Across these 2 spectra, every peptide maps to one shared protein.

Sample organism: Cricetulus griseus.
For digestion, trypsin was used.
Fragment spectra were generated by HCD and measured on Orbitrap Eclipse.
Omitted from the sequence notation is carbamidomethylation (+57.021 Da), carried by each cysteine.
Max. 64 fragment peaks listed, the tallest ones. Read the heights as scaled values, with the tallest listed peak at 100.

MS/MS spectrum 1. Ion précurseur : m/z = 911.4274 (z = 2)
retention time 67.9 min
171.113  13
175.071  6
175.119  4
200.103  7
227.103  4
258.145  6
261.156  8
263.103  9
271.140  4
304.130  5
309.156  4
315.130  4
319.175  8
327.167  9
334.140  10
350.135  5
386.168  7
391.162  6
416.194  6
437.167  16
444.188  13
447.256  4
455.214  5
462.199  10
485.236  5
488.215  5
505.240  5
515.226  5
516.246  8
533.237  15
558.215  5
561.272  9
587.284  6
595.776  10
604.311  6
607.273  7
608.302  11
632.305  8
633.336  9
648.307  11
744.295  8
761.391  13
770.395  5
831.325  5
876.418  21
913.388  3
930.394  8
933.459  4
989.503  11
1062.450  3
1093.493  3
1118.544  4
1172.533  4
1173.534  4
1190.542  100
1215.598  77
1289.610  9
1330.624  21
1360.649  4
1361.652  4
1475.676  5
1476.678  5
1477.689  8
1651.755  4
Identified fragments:
261.156	y3+
447.256	y5+
633.336	y6+
770.395	y7+
933.459	y8+
1093.493	y9+
1190.542	y10+
595.776	y10++
1289.610	y11+
1360.649	y12+
1475.676	y13+
200.103	b3+
462.199	b5+
533.237	b6+
632.305	b7+
1172.533	y10-H2O+
444.188	b5-H2O+
515.226	b6-H2O+
505.240	a6+
604.311	a7+
334.140	internal AFD
391.162	internal GAFD
558.215	internal PCYH
744.295	internal PCYHW
831.325	internal PCYHWS
1173.534	y10-H2O+ isotope
1361.652	y12+ isotope
1476.678	y13+ isotope
1477.689	y13+ 2nd isotope
Peptide: AGAFDAVPCYHWSVGGK
Posterior probability: 99%
Runners-up: none found

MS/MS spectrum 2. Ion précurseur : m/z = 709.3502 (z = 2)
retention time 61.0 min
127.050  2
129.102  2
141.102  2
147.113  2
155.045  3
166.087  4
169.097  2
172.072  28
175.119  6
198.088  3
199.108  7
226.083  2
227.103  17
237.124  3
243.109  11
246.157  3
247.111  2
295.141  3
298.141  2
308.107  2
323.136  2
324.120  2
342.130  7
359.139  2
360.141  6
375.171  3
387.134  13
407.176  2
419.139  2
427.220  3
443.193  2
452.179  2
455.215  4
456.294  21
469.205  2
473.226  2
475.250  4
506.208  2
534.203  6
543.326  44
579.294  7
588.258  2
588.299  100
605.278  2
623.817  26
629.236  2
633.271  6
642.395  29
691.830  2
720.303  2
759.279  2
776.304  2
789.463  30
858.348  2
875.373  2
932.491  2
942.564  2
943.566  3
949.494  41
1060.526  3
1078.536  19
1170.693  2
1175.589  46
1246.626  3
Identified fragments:
175.119	y1+
246.157	y2+
456.294	y4+
543.326	y5+
642.395	y6+
789.463	y7+
949.494	y8+
475.250	y8++
1078.536	y9+
1175.589	y10+
588.299	y10++
1246.626	y11+
623.817	y11++
172.072	b2+
243.109	b3+
469.205	b5+
629.236	b6+
776.304	b7+
875.373	b8+
1060.526	y9-H2O+
579.294	y10-H2O++
155.045	b2-NH3+
226.083	b3-NH3+
323.136	b4-NH3+
452.179	b5-NH3+
759.279	b7-NH3+
858.348	b8-NH3+
141.102	internal AP-CO
169.097	internal AP
199.108	internal PE-CO
227.103	internal PE
298.141	internal APE
308.107	internal CF
387.134	internal PEC
407.176	internal CFV
534.203	internal PECF
633.271	internal PECFV
720.303	internal PECFVS
Peptide: GNAPECFVSPLAR
Posterior probability: 99%
Runners-up: none found

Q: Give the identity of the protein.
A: Monofunctional C1-tetrahydrofolate synthase, mitochondrial (Mthfd1l, G3GU10).

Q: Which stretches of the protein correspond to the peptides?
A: GNAPECFVSPLAR (190-202), AGAFDAVPCYHWSVGGK (817-833).

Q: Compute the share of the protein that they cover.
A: Together they cover 30 out of 975 residues (3%).